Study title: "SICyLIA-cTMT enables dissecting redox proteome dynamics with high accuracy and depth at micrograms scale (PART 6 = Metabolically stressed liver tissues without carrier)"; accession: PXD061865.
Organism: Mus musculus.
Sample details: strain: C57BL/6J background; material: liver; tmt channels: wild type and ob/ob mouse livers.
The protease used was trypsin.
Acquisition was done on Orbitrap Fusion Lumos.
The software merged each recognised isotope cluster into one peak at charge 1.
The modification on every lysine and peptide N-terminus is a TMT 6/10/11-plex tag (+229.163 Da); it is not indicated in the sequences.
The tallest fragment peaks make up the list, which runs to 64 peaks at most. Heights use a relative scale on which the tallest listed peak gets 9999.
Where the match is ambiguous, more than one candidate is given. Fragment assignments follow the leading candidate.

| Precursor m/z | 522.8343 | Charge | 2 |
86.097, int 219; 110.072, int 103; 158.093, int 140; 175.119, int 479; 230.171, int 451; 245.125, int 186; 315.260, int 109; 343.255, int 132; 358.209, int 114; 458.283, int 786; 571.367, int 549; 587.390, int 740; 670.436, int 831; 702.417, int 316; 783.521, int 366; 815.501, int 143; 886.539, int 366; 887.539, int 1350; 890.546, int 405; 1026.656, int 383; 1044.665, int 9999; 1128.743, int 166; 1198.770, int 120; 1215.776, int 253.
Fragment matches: 175.12 [y1 +R], 587.39 [y5], 702.42 [y6 +D], 343.26 [b1 +L], 458.28 [b2 +D], 571.37 [b3 +L], 670.44 [b4 +V], 783.52 [b5 +I], 158.09 [y1-NH3], 245.13 [y2-NH3], 358.21 [y3-NH3], 315.26 [a1], 1044.67 [precursor], 86.10 [imm. L/I], 230.17 [cleaved tag]
Best match: LDLVISR [0.50]; else IN[+0.9840]IVLSR [0.35]
Another sequence also explains some of the peaks.
Precursor neutral mass: 1043.654 Da